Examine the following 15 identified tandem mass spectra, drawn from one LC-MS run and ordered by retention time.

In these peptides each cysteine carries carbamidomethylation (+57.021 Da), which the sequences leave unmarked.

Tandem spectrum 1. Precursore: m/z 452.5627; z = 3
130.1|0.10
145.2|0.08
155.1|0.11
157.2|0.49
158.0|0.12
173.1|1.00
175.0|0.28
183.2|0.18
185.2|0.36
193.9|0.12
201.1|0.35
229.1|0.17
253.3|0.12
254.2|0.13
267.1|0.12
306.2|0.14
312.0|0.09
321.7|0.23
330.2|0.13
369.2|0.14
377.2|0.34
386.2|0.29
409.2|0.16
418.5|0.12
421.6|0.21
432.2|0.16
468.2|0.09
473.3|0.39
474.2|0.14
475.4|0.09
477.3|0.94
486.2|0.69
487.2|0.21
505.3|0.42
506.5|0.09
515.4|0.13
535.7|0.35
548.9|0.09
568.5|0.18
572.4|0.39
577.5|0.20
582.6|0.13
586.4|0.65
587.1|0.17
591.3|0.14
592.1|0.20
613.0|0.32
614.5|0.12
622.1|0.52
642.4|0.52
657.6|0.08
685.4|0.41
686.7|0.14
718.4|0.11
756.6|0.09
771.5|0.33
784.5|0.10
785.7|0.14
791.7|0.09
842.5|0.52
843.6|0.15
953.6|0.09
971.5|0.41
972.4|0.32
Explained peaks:
mz,ion
486.2,y8^2+
586.4,y10^2+
642.4,y5
842.5,y7
622.1,y11^2+
157.2,a2 or y1-H2O
505.3,y4
971.5,y8
185.2,b2
535.7,y9^2+
377.2,y3
771.5,y6
972.4,y8 M+1
386.2,y6^2+
175.0,y1
321.7,y5^2+
577.5,y10-H2O^2+
843.6,y7 M+1
591.3,b11^2+
306.2,y2
253.3,y4^2+
Likeliest peptide: IATVEAEHQAMR
Estimated probability: 0.99

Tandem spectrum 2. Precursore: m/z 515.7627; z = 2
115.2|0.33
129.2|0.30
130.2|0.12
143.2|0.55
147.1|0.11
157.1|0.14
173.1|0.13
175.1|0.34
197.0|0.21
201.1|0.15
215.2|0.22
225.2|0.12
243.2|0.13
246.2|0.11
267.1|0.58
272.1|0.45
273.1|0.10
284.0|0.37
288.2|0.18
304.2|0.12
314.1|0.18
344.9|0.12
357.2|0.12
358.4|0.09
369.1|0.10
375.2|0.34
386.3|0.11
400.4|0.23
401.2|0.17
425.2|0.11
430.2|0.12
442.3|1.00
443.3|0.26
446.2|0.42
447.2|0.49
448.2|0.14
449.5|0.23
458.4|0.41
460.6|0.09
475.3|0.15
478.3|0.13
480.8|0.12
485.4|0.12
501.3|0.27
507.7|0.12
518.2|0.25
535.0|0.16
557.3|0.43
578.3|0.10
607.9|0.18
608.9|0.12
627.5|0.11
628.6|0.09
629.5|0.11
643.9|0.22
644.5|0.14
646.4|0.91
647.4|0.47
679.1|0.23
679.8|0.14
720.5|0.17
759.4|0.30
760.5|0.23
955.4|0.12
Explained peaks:
mz,ion
646.4,y6
143.2,b2
647.4,y6 M+1
272.1,b3
446.2,y4
375.2,y3
175.1,y1
115.2,a2
759.4,y7
157.1,y1-H2O
357.2,a4 or y3-H2O
304.2,y2
Likeliest peptide: AAEIEAAAER
Estimated probability: 0.99

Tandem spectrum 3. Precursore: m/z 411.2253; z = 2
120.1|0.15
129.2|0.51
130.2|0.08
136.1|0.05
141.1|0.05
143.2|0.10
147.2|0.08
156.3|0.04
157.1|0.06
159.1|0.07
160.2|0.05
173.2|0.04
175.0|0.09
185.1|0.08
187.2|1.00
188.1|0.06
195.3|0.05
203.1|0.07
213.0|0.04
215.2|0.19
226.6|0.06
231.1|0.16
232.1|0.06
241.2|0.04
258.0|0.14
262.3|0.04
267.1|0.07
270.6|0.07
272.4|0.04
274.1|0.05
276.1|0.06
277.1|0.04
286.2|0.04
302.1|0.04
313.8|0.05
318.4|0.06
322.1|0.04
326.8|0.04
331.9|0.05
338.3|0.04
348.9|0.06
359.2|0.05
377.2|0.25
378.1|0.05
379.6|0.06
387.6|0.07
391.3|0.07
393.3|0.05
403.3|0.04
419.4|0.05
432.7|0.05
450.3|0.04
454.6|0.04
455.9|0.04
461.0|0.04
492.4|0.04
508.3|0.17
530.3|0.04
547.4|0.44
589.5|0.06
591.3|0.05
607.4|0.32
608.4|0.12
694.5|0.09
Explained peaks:
mz,ion
187.2,a2
129.2,y1-H2O
607.4,y5
377.2,y3
215.2,b2
508.3,y4
608.4,y5 M+1
147.2,y1
276.1,y2
378.1,y3 M+1
286.2,a3
Likeliest peptide: TLVMTEK
Estimated probability: 0.98

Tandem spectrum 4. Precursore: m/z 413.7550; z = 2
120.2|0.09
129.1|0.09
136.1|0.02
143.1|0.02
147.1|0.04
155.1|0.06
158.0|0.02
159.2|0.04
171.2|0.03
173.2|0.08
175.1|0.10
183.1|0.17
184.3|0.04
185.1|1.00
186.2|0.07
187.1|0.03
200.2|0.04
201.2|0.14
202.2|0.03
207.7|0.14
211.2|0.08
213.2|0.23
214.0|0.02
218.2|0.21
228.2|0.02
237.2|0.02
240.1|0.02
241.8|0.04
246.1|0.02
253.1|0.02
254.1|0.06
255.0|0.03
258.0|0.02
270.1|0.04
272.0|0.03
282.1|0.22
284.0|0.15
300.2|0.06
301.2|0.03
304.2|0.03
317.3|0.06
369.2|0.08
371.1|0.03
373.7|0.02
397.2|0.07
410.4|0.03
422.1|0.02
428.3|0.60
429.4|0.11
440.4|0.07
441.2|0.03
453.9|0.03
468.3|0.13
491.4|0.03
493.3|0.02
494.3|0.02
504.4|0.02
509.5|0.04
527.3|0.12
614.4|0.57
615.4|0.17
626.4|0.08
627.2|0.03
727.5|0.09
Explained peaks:
mz,ion
185.1,a2
428.3,y4
614.4,y6
213.2,b2
218.2,y2
615.4,y6 M+1
201.2,y2-NH3
429.4,y4 M+1
129.1,y1-H2O
727.5,y7
147.1,y1
Likeliest peptide: VIGEPIAK
Estimated probability: 0.98

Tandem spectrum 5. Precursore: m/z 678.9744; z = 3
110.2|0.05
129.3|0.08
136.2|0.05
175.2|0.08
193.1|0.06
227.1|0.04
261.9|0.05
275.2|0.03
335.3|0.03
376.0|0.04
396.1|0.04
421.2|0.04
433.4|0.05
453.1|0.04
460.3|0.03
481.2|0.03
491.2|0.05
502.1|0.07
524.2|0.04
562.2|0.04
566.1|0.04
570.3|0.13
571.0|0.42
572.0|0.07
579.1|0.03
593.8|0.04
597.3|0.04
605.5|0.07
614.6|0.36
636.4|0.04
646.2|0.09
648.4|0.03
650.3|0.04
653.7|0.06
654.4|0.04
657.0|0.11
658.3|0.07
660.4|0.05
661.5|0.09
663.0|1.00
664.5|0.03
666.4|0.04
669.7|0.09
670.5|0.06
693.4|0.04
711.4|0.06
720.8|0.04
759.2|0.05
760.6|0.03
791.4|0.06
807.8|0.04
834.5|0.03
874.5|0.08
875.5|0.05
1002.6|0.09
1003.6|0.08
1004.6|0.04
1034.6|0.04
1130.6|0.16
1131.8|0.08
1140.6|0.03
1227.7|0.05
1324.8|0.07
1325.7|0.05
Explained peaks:
mz,ion
663.0,y12^2+
614.6,y11^2+
1130.6,y10
1002.6,b9
129.3,y1-H2O
1324.8,y12
711.4,b6
433.4,y4
1227.7,y11
136.2,imm(Y)
1325.7,y12 M+1
566.1,y10^2+
720.8,y13^2+
693.4,b6-H2O
834.5,y15^2+
Likeliest peptide: GYM(+15.99)NNDPPPELNDEASKK
Estimated probability: 0.99

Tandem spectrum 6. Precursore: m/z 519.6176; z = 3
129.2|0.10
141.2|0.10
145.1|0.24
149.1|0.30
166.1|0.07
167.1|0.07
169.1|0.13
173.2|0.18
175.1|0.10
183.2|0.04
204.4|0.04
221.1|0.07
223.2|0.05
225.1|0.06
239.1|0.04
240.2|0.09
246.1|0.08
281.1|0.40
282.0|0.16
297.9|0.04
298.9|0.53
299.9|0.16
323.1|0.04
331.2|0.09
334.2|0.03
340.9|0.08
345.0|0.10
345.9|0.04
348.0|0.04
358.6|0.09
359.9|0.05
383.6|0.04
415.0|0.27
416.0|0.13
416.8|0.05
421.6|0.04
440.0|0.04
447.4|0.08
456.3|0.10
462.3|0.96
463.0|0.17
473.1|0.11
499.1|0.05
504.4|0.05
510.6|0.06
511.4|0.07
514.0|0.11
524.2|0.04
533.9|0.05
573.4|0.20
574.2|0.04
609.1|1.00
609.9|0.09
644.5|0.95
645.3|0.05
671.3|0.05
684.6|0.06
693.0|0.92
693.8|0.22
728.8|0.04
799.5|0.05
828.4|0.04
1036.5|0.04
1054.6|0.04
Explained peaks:
mz,ion
609.1,y11^2+
462.3,y13^3+
644.5,y12^2+
693.0,y13^2+
281.1,y7-H2O^3+
145.1,a2
573.4,y10^2+
173.2,b2
473.1,y8^2+
175.1,y1
331.2,y2
340.9,b4 or b8-H2O^2+
166.1,y2^2+
323.1,b4-H2O
Likeliest peptide: TAPAATVSVVEAERR
Estimated probability: 0.99

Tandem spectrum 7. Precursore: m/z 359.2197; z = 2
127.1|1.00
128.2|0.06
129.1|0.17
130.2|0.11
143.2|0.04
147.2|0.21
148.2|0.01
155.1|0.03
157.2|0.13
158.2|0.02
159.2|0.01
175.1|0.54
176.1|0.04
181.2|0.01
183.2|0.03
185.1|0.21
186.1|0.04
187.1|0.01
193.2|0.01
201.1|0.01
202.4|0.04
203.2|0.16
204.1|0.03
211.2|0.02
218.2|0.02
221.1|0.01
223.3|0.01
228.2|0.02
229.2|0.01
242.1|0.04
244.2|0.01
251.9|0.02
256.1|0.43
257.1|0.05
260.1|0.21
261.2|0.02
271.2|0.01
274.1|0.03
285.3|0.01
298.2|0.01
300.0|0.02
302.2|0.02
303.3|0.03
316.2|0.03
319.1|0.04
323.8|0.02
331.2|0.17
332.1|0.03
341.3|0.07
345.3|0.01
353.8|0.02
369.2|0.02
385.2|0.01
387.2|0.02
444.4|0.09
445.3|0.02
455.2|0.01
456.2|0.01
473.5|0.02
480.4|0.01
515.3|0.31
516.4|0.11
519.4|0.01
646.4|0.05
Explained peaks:
mz,ion
175.1,a2
256.1,b3-H2O
515.3,y5
185.1,b2-H2O
260.1,y2
147.2,y1
331.2,y3
129.1,y1-H2O
203.2,b2
516.4,y5 M+1
444.4,y4
646.4,y6
242.1,y2-H2O
274.1,b3
369.2,b4-H2O
445.3,y4 M+1
387.2,b4
Likeliest peptide: AMALALK
Estimated probability: 0.99

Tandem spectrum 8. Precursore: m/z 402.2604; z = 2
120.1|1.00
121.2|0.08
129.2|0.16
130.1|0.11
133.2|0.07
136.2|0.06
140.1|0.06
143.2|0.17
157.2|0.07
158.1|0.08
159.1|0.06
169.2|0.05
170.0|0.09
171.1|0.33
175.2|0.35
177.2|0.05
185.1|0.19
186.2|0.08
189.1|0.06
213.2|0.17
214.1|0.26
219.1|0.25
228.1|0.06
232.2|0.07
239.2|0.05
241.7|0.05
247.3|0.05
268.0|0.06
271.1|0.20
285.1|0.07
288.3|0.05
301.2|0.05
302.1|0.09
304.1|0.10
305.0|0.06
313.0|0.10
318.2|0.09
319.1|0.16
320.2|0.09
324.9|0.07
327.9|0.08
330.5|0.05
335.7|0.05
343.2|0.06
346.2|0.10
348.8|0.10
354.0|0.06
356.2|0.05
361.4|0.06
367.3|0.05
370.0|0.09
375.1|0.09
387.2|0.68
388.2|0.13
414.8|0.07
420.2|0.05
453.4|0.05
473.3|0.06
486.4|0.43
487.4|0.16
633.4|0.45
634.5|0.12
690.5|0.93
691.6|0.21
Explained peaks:
mz,ion
120.1,imm(F)
690.5,y6
387.2,y3
633.4,y5
486.4,y4
175.2,y1
171.1,b2
691.6,y6 M+1
143.2,a2
487.4,y4 M+1
388.2,y3 M+1
634.5,y5 M+1
318.2,b3
158.1,y1-NH3
157.2,y1-H2O
288.3,y2
Likeliest peptide: IGFVVLR
Estimated probability: 0.99

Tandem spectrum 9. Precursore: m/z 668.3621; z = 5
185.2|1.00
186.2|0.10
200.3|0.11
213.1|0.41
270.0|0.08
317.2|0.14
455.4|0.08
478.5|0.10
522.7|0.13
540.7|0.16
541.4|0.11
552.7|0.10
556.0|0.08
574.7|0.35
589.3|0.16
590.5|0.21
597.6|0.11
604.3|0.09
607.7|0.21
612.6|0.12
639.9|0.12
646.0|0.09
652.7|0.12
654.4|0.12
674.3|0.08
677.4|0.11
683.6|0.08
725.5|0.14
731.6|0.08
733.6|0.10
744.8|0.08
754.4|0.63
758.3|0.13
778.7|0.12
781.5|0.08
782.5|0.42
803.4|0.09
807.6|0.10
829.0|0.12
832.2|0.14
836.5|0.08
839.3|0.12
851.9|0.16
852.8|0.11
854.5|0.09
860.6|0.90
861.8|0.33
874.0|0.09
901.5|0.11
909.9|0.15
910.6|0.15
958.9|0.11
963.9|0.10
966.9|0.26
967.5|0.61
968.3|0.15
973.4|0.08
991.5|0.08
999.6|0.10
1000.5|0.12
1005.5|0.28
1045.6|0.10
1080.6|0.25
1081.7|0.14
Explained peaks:
mz,ion
185.2,a2
860.6,y16^2+
213.1,b2
574.7,y5
966.9,y27^3+ or y18^2+
590.5,b11^2+
832.2,y15^2+
317.2,y3
652.7,y12^2+
807.6,b7-H2O
Likeliest peptide: IVLDVERPTVGLLNVGTEEMKGNEAVKEAAR
Estimated probability: 0.90

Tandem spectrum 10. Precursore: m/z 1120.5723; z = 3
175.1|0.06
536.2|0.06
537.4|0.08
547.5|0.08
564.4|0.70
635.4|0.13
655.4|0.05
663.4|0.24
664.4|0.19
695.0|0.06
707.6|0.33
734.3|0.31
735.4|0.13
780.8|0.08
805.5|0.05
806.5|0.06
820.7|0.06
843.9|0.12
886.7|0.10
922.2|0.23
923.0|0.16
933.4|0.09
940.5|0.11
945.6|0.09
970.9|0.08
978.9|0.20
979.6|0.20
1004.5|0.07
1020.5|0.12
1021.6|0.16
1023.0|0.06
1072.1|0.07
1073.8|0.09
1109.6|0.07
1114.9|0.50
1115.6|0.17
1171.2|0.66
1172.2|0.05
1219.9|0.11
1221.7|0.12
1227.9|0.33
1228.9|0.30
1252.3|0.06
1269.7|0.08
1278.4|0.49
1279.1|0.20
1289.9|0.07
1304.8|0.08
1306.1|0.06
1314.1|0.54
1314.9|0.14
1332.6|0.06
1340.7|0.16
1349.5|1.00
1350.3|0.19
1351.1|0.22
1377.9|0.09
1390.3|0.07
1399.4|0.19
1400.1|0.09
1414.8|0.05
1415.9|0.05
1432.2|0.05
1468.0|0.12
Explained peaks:
mz,ion
1349.5,y26^2+
564.4,b5
1314.1,y25^2+
1114.9,precursor-H2O^3+
1278.4,y24^2+
707.6,y12^2+
1227.9,y23^2+
734.3,b7
663.4,b6
922.2,y17^2+
979.6,y18^2+
978.9,y28^3+
735.4,b7 M+1
635.4,a6
1020.5,b10
886.7,y16^2+
1073.8,b22^2+
780.8,y22^3+
1304.8,y25-H2O^2+
1289.9,b13
536.2,a5
175.1,y1
805.5,b8
Likeliest peptide: (-17.03)-QIAMHVAATNPTALDASGVDQAVVERESNILR
Estimated probability: 0.99

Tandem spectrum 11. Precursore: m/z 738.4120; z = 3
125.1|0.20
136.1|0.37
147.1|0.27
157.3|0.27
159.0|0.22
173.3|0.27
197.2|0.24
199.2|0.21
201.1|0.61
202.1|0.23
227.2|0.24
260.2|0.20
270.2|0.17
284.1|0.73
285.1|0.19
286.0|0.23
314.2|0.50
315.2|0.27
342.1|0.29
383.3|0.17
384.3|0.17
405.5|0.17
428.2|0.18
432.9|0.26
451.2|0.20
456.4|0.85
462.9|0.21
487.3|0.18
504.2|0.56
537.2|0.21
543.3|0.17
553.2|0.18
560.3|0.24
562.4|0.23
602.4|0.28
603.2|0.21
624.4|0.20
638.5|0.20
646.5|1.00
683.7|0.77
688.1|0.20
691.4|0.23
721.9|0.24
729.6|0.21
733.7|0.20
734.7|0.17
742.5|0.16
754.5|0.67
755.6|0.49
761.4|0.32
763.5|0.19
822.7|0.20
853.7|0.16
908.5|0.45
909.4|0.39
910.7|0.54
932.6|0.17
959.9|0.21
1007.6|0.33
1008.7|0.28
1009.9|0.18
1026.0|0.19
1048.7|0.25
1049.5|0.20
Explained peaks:
mz,ion
456.4,y4
683.7,y7
754.5,y8
910.7,b10
314.2,b3
136.1,imm(Y)
147.1,y1
537.2,b11^2+
638.5,b7-NH3
260.2,y2
688.1,y14^2+
853.7,y9
Likeliest peptide: LAEANGVALAYEASVAGGIPVIK
Estimated probability: 0.90

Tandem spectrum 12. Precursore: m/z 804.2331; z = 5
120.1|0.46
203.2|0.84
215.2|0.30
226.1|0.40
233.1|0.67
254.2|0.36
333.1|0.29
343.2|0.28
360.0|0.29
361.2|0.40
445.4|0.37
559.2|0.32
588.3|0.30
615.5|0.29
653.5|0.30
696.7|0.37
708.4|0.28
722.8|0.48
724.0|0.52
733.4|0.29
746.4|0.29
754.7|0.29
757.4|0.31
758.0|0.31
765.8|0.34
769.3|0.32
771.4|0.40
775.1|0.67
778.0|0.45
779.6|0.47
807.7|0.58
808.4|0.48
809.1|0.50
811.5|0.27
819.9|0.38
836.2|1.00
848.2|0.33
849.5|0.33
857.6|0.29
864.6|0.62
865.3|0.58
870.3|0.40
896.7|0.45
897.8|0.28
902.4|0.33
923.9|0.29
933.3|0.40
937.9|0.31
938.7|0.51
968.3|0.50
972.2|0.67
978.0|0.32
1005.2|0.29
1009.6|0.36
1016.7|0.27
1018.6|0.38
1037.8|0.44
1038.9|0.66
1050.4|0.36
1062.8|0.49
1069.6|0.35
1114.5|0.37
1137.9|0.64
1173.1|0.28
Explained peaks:
mz,ion
203.2,a2
233.1,y2
775.1,b14^2+
972.2,y18^2+
120.1,imm(F)
361.2,y3
870.3,b8
215.2,y2-H2O
360.0,b3
343.2,y3-H2O
1173.1,b22^2+
Likeliest peptide: VMELAPTKPAEHLMVLNLSGRGDKDIPQVAQIFGQTL
Estimated probability: 0.90

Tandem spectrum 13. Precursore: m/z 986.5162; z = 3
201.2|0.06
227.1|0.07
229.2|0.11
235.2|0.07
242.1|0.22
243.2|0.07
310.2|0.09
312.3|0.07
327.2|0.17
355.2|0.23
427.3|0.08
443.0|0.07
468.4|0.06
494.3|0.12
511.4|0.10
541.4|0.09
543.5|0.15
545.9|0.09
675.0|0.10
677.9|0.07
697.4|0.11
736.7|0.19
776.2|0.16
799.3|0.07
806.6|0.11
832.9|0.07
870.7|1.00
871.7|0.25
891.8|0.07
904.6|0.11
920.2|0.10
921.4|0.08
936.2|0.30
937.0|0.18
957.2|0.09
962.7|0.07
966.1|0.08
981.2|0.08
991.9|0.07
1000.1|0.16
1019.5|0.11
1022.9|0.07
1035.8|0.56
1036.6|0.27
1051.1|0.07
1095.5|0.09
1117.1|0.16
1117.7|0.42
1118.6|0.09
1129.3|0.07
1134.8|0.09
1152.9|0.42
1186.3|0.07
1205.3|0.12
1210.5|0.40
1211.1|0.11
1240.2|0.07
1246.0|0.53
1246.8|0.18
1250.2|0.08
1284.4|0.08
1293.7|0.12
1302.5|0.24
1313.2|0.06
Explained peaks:
mz,ion
870.7,y17^2+ or b18^2+
1035.8,y20^2+
1246.0,y24^2+
1152.9,y22^2+
1210.5,y23^2+
936.2,y18^2+
1302.5,y25^2+
355.2,b4
242.1,b3
736.7,y14^2+
327.2,a4
1117.1,y21^2+
1000.1,y19^2+
543.5,y5
697.4,a8
229.2,y2-NH3
511.4,a6
677.9,b14-H2O^2+
468.4,b5
Likeliest peptide: LGALLADAYAQMPGNPGVEAGRFDALLAR
Estimated probability: 0.90

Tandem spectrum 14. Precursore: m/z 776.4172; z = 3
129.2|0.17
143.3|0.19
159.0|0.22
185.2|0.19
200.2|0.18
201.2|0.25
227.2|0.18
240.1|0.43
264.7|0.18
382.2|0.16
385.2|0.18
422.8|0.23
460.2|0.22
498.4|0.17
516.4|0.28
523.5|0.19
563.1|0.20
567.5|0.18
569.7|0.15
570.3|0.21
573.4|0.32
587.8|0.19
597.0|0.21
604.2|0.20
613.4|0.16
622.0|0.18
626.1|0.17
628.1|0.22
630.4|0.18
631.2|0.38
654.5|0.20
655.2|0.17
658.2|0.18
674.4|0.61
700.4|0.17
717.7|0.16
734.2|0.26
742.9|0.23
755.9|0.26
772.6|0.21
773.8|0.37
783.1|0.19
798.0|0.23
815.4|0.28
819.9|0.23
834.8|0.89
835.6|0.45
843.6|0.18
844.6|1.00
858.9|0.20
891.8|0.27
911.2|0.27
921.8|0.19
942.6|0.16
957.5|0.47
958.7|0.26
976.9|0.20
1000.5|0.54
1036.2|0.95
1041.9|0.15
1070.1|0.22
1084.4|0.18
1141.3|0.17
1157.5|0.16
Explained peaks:
mz,ion
844.6,y8
834.8,y15^2+
674.4,y6
1000.5,y18^2+
957.5,y9
240.1,b2-H2O
773.8,y7
573.4,y5
422.8,y8^2+
460.2,y4
587.8,b10^2+
Likeliest peptide: EQASEDPFRNPVLAVTLAITR
Estimated probability: 0.99

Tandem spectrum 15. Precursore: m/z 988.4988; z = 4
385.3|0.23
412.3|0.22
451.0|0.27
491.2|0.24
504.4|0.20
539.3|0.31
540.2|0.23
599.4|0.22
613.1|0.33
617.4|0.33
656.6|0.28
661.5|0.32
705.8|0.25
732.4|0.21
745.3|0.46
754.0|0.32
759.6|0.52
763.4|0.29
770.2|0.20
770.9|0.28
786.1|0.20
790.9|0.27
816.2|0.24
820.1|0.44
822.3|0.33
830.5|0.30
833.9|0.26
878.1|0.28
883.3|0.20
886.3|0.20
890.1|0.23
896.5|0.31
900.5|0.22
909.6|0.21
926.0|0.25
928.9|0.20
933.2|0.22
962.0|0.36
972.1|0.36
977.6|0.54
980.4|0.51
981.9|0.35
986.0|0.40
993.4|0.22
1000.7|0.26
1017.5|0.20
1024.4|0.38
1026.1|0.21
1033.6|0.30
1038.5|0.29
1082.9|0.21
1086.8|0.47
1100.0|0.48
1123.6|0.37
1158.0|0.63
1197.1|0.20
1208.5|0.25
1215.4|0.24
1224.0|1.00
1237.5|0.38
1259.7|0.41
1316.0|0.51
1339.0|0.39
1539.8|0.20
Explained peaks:
mz,ion
1224.0,y23^2+
1158.0,b23^2+
977.6,y28^3+
1316.0,y25^2+
1086.8,y20^2+
822.3,b8
661.5,b13^2+
539.3,b5
763.4,y7
451.0,y8^2+
1208.5,b12
816.2,y23^3+
890.1,b18^2+
900.5,y8
883.3,y8-NH3
770.2,y14^2+
Likeliest peptide: HGNTEPADSLDALLAASDVVSLHVPETPLTHGLMSAER
Estimated probability: 0.90

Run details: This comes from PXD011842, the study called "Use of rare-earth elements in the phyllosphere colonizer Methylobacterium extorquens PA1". This sample is of Methylorubrum extorquens PA1 origin. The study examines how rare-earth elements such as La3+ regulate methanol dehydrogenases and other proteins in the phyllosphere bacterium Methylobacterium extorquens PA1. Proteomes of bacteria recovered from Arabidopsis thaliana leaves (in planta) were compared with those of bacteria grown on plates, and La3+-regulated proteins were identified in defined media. Recorded for this sample: strain: PA1; material: bacterial cells. The protease here was trypsin. The spectra come from Orbitrap Fusion, and fragmentation was by HCD. Low-resolution MS/MS; allow 0.5 m/z on fragment masses.